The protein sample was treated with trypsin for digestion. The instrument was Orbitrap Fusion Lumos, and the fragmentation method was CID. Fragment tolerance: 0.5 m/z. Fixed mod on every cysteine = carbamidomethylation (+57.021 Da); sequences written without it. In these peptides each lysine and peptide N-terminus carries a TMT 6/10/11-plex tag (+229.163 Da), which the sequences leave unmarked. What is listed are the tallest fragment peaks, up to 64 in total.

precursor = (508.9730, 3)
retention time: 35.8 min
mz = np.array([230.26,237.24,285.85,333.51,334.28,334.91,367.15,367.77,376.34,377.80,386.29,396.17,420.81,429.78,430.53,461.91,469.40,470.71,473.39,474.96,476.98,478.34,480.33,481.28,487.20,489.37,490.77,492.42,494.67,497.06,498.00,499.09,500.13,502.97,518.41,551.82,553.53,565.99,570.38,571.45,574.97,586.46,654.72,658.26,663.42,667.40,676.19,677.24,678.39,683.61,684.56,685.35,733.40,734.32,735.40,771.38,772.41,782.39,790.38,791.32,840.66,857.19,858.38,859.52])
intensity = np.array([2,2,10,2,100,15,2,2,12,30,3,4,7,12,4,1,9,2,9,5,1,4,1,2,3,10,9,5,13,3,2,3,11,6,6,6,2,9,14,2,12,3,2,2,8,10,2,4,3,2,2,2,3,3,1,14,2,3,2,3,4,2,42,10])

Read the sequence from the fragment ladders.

Precursor: m/z 508.9730; charge: 3+; neutral mass: 1523.897 Da.

Beginning at water plus a proton (19.018), read the y ions from the C-terminus:
y1 376.34: +357.32 = K(+229.16)
y2 473.39: +97.05 = P
y3 570.38: +96.99 = P
y4 667.40: +97.02 = P
From the last y ion up to MH+: 857.50 = an unread stretch

Stepping through the b ions from the N-terminus, beginning from a proton (1.007):
b? 658.26: +657.25 = a gap (could be A + K(+229.16), after taking off the terminal +229.16, in either order)
b? 771.38: +113.12 = L/I
b? 858.38: +87.00 = S

Sequence with mass gaps: {657.25}LSPPPK. Read L as L or I.

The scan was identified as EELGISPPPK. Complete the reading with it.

Gap 657.25 -> [TMT6plex]-EELG (657.354)
Total: 1523.896 Da calculated, 1523.897 Da from the precursor.

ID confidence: 99%
Matched peaks: 285.85 y3(2+) | 334.28 y4(2+) | 376.34 y1 | 377.80 y5(2+) | 386.29 b5(2+) | 429.78 b6(2+) | 469.40 b7-H2O(2+) | 473.39 y2 | 478.34 b7(2+) | 570.38 y3 | 571.45 y3 M+1 | 658.26 b4 | 667.40 y4 | 771.38 b5 | 772.41 b5 M+1 | 858.38 b6 | 859.52 b6 M+1